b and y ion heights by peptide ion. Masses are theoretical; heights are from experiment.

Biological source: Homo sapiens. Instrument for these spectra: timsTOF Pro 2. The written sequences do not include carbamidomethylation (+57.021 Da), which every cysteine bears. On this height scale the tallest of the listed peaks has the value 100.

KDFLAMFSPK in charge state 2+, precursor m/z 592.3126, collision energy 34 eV
244.166 100 y2 | 331.198 11 y3
504.282 10 b4 | 609.307 12 y5
680.344 22 y6 | 706.359 59 b6
940.460 11 b8 | 1055.523 45 y9

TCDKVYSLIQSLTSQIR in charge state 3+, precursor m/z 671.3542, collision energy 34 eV
416.262 27 y3 | 484.231 32 b8++
503.294 43 y4 | 604.276 31 b5
604.341 100 y5 | 604.803 27 b10++
623.362 24 y11++ | 717.425 45 y6
754.428 33 y13++ | 767.339 39 b6
804.457 49 y7 | 854.371 20 b7
932.516 48 y8 | 967.455 26 b8
1045.600 17 y9 | 1080.539 24 b9
1158.684 31 y10 | 1208.598 8 b10

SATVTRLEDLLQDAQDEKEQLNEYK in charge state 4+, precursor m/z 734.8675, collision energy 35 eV
260.124 26 b3 | 310.176 26 y2
439.219 26 y3 | 460.240 14 b5
462.227 40 y7++ | 487.251 100 b9++
526.275 38 y8++ | 543.793 7 b10++
553.262 34 y4 | 590.796 46 y9++
648.309 15 y10++ | 666.346 37 y5
712.339 39 y11++ | 721.878 20 b13++
747.857 32 y12++ | 794.404 15 y6
805.371 53 y13++ | 858.468 15 b8
869.400 35 y14++ | 923.447 7 y7
925.942 35 y15++ | 973.495 6 b9
982.484 18 y16++ | 1051.542 15 y8
1072.029 17 b19++ | 1086.579 22 b10
1180.584 57 y9 | 1199.663 8 b11
1295.611 17 y10 | 1327.722 7 b12
1442.749 15 b13 | 1494.707 14 y12

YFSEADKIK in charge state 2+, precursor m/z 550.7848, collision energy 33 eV
260.197 12 y2 | 311.139 23 b2
388.292 43 y3 | 398.171 11 b3
503.319 29 y4 | 527.214 17 b4
574.356 77 y5 | 598.251 31 b5
703.398 55 y6 | 790.430 100 y7
841.373 8 b7 | 937.499 31 y8

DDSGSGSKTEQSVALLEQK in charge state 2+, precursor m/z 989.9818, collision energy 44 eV
275.171 39 y2 | 517.298 100 y4
630.382 61 y5 | 734.295 38 b8
800.488 15 y7 | 1015.578 30 y9
1092.444 29 b11 | 1245.668 25 y11
1373.763 16 y12 | 1575.750 12 b16

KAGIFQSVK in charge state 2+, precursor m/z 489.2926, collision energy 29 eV
333.213 28 y3 | 370.245 31 b4
461.272 78 y4 | 517.313 22 b5
608.340 54 y5 | 645.372 44 b6
721.424 14 y6 | 732.404 51 b7
778.446 100 y7 | 831.472 17 b8
849.483 68 y8

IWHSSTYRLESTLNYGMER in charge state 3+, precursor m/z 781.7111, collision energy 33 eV
300.171 37 b2 | 304.162 39 y2
437.230 54 b3 | 637.320 63 b10++
680.836 70 b11++ | 731.360 16 b12++
816.396 100 y13++ | 866.920 85 y14++
953.952 48 y16++ | 1022.481 67 y17++
1070.494 55 y9

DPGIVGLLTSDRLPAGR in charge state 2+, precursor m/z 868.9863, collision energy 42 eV
383.193 55 b4 | 400.230 67 y4
652.366 12 b7 | 871.474 100 y8
953.530 11 b10 | 1068.557 11 b11
1337.742 11 b13

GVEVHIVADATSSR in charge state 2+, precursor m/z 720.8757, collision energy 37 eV
286.140 55 b3 | 349.183 35 y3
521.268 32 y5 | 522.267 25 b5
635.351 96 b6 | 636.295 14 y6
707.332 51 y7 | 806.400 24 y8
919.484 100 y9 | 920.484 14 b9
1056.543 26 y10